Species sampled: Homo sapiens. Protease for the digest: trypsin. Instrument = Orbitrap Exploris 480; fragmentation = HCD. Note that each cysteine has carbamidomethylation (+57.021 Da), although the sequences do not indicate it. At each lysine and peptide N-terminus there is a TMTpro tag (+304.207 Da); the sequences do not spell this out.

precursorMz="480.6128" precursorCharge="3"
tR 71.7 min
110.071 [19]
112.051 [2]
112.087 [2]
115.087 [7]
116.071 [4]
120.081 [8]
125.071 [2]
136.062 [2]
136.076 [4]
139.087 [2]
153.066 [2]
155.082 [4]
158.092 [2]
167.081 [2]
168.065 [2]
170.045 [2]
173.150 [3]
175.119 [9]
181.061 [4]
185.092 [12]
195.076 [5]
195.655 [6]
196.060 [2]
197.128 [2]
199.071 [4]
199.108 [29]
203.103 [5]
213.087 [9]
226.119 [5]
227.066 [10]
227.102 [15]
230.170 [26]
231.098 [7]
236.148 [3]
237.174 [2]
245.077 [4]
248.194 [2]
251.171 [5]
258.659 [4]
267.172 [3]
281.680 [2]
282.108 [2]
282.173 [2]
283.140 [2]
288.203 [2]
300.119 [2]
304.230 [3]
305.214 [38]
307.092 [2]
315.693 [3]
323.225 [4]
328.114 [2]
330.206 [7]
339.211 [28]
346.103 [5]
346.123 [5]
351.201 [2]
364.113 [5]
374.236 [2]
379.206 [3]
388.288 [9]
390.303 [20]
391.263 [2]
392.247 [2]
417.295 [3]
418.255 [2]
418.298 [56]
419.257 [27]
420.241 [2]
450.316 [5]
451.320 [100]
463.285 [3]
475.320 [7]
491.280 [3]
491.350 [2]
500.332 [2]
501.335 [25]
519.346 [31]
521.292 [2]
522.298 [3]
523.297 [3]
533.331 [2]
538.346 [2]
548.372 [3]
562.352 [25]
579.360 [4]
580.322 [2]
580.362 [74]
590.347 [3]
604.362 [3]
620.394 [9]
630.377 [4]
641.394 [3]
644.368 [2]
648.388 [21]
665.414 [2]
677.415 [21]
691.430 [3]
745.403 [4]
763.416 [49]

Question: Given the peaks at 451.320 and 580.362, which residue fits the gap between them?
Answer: With a residue mass of 129.043, glutamate (E) matches the gap of 129.042.

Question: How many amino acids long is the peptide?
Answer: Length: 7 residues.

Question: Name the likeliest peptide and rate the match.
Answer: {"LTEDPEK": "95%"}

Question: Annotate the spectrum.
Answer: 451.320 is y1, 580.362 is y2, 418.298 is b1, 763.416 is b4, 305.214 is tag ion, 519.346 is b2, 199.108 is internal PE-CO, 339.211 is y3++, 562.352 is y2-H2O, 501.335 is b2-H2O, 648.388 is b3, 677.415 is y3, 390.303 is a1, 227.102 is internal PE, 185.092 is internal DP-CO, 227.066 is internal ED-H2O, 213.087 is internal DP, 620.394 is a3, 330.206 is y3-H2O++, 231.098 is internal TE, 203.103 is internal TE-CO, 346.123 is internal TED, 630.377 is b3-H2O, 245.077 is internal ED, 745.403 is b4-H2O, 281.680 is y2-H2O++, 282.173 is y2-NH3++, 491.350 is a2, 328.114 is internal TED-H2O

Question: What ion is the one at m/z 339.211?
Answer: The ion observed at m/z 339.211 is y3++. It represents the last 3 residues (PEK), charge 2+.

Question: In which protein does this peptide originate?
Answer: Nicotinate phosphoribosyltransferase (NAPRT, Q6XQN6), residues 408 to 414.

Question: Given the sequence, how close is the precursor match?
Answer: The expected m/z is 480.6128, making the error +0.1 ppm.

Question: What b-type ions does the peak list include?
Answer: b1, b2, b3 and b4.